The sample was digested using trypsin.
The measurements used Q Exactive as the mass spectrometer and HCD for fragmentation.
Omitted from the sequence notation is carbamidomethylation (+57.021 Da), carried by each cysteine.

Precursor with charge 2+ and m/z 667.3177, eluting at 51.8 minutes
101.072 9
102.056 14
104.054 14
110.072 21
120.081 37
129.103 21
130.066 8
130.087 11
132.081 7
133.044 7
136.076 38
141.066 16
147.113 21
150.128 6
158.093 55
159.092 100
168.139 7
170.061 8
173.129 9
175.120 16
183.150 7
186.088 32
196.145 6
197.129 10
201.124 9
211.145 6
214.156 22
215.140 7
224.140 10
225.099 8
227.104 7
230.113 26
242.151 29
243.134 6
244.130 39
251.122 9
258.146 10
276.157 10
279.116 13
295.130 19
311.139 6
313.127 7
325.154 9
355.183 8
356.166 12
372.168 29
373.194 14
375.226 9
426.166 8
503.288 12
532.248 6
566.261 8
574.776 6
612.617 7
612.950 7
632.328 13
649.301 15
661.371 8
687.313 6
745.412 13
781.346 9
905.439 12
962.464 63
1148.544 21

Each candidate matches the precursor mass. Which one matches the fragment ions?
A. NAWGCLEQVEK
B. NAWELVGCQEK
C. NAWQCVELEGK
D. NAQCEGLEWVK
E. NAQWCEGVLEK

Option: A; peptide: NAWGCLEQVEK. Matching the b and y ions to the spectrum gives 12 for A, 8 for B, 6 for C, 4 for D and 5 for E.

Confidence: near certain, 99%
Peak annotations: imm(Q) = 101.072 | imm(E) = 102.056 | y(1)-H2O = 129.103 | y(1)-NH3 = 130.087 | imm(C(cam)) = 133.044 | y(1) = 147.113 | a(2) = 158.093 | imm(W) = 159.092 | b(2) = 186.088 | LE-CO internal = 215.140 | LE internal = 243.134 | y(2)-H2O = 258.146 | y(2) = 276.157 | b(3) = 372.168 | y(3) = 375.226 | y(4) = 503.288 | y(9)-NH3 2+ = 566.261 | y(9) 2+ = 574.776 | y(5) = 632.328 | y(6) = 745.412 | y(7) = 905.439 | y(8) = 962.464 | y(9) = 1148.544